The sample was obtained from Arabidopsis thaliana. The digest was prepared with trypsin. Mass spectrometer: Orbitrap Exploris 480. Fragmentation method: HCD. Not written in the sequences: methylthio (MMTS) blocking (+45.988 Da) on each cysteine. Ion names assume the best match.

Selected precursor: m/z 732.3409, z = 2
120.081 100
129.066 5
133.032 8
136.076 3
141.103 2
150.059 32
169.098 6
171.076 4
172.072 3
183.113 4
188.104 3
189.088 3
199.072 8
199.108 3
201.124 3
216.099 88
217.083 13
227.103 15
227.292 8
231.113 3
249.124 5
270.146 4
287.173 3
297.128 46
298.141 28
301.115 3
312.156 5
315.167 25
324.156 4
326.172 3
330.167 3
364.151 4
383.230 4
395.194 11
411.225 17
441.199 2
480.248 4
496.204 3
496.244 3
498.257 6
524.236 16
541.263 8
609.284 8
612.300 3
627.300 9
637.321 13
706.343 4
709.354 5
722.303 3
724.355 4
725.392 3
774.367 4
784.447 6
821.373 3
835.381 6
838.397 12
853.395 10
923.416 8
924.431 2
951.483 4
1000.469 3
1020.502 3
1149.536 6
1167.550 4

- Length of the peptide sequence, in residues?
  The peptide is 13 residues long.

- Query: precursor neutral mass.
  The value is 1462.667 Da, the product of (m/z − 1.00728) and 2.

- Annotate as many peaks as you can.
  120.08 -> immonium F, 216.10 -> b2, 297.13 -> y2, 150.06 -> y1, 298.14 -> b3-NH3, 315.17 -> b3, 411.23 -> int(PAEL), 524.24 -> b5-NH3, 227.10 -> int(PE), 217.08 -> int(SE), 637.32 -> int(PEPAEL), 838.40 -> b8, 395.19 -> b4-NH3, 627.30 -> int(PAELSE), 199.07 -> b2-NH3, 923.42 -> y8, 541.26 -> b5, 169.10 -> int(PA), 498.26 -> int(PAELS), 312.16 -> int(ELS-H2O), 709.35 -> b7, 951.48 -> b9, 1167.55 -> b11, 324.16 -> int(PEP), 183.11 -> int(LS-H2O), 364.15 -> int(SEF), 326.17 -> int(VPE), 188.10 -> a2, 330.17 -> int(ELS), 821.37 -> b8-NH3, 1020.50 -> b10-H2O, 199.11 -> int(PE-CO), 287.17 -> a3, 189.09 -> int(SE-CO), 201.12 -> int(LS), 141.10 -> int(PA-CO)

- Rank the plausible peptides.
  - TNVPEPAELSEFM, 99%

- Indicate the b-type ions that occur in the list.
  b2, b3, b5, b7, b8, b9 and b11.

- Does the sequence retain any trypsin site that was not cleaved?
  Missed sites: 0.

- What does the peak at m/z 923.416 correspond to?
  m/z 923.416 is labelled y8, which refers to the last 8 residues (PAELSEFM), charge 1+.